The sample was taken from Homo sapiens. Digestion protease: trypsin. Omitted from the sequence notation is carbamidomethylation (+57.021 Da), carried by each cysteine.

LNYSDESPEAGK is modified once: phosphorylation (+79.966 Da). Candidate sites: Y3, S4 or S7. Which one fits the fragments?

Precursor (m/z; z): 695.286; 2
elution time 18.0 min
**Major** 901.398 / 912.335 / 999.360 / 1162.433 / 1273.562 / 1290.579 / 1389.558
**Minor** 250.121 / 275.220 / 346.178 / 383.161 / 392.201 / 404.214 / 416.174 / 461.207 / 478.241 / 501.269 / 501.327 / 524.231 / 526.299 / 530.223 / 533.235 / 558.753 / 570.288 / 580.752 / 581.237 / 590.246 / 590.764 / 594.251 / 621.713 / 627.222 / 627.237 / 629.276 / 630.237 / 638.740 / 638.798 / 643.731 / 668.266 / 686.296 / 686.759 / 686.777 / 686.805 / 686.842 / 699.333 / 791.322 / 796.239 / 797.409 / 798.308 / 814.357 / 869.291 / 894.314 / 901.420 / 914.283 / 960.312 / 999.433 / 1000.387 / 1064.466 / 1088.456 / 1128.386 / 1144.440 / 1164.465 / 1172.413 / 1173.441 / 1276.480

Site: S7. Peptide: LNYSDES[Phospho]PEAGK. A modification at S7 accounts for y6 at 668.266 and y8 at 912.335, whereas one at S4 does not. Fits S7, not Y3: y6 at 668.266, y8 at 912.335 and y9 at 999.360.

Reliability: 99%
Fragment ions: parent at 1389.56, y10 at 1162.43, y8 at 912.34, y9 at 999.36, y9-H3PO4 at 901.40, y8-H3PO4 at 814.36, y5 at 501.27, parent-NH3++ at 686.78, b7-H3PO4 at 791.32, y11 at 1276.48, y4 at 404.21, y11++ at 638.74, y7-H3PO4 at 699.33, b4-NH3 at 461.21, b10-H3PO4 at 1088.46, y6 at 668.27, y6-H3PO4 at 570.29